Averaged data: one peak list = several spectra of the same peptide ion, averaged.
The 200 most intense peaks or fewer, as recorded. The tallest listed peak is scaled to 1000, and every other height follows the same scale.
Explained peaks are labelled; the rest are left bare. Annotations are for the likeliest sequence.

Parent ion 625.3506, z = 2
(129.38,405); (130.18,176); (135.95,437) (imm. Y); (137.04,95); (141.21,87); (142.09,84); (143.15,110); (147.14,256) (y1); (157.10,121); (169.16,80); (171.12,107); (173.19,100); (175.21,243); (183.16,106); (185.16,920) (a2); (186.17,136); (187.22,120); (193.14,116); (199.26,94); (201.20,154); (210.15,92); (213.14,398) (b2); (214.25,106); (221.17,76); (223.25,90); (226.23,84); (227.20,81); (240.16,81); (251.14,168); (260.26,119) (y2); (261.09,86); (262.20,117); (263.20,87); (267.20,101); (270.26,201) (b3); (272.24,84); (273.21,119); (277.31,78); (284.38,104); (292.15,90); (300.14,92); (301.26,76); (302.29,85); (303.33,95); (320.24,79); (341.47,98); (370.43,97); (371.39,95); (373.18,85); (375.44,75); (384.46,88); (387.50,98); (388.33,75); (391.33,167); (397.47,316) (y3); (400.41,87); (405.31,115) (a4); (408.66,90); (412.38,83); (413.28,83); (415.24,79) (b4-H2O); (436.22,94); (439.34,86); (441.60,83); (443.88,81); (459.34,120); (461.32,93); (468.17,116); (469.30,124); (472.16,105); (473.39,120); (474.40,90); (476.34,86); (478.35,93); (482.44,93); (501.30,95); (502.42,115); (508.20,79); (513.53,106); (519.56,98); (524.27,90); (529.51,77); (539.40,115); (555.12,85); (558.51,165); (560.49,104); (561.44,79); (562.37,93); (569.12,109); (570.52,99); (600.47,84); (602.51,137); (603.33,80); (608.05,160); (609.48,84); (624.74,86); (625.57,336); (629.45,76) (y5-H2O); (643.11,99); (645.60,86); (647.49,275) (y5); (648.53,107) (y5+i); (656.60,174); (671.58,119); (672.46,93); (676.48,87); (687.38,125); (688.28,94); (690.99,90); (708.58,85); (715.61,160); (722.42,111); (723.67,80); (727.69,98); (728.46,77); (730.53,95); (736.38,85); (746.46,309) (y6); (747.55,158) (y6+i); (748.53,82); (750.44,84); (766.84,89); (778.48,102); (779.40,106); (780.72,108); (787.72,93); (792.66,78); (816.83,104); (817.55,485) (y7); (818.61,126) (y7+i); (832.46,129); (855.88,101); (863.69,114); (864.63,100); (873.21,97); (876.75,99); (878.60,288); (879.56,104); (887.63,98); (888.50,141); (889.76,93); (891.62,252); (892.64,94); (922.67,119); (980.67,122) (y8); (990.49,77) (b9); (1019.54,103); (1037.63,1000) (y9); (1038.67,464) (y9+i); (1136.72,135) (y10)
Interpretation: IVGYAVSYHLK (confidence 0.99)
Modified residues: none; Elemental formula: C60H92N14O15; Matched intensity: 31%

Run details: Derived from Zea mays. The fragments were produced by HCD. Fragment m/z values are accurate only to about 0.5.